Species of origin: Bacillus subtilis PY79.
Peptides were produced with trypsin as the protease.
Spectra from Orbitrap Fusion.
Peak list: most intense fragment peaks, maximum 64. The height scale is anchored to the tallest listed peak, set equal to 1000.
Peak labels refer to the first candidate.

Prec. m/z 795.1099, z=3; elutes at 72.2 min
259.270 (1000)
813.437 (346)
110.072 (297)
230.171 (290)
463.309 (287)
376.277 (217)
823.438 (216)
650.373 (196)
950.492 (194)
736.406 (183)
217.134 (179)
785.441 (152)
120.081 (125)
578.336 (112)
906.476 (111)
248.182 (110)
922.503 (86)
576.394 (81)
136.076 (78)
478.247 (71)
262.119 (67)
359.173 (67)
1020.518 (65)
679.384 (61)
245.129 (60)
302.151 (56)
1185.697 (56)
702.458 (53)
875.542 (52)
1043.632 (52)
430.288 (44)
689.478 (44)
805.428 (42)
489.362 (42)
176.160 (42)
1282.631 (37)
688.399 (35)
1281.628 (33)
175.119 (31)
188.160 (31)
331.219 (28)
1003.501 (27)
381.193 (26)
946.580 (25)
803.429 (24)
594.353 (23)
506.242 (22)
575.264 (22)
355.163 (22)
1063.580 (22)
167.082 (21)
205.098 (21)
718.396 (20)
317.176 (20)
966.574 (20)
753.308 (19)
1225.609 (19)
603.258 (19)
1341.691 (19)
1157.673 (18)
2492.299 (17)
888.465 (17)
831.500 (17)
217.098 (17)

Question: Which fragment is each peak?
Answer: 110.07 = H immonium | 136.08 = Y immonium | 230.17 = whole tag | 331.22 = b1 | 355.16 = int(PAGE) | 376.28 = y1 | 430.29 = b2 | 489.36 = y2 | 576.39 = y3 | 650.37 = b4 | 689.48 = y4 | 785.44 = a5 | 813.44 = b5 | 875.54 = y6 | 922.50 = a6 | 946.58 = y7 | 950.49 = b6 | 1043.63 = y8 | 1063.58 = b7 | 1157.67 = y9

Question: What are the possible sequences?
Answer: {"[+229.1629]-TVYGYHIYNPAGELSIK[+229.1629]": "very high"}

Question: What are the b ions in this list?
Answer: b1, b2, b4, b5, b6 and b7.

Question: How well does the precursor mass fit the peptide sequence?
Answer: Referenced to the computed m/z of 795.1069, the error is +3.7 ppm.

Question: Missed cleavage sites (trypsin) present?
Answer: No, none.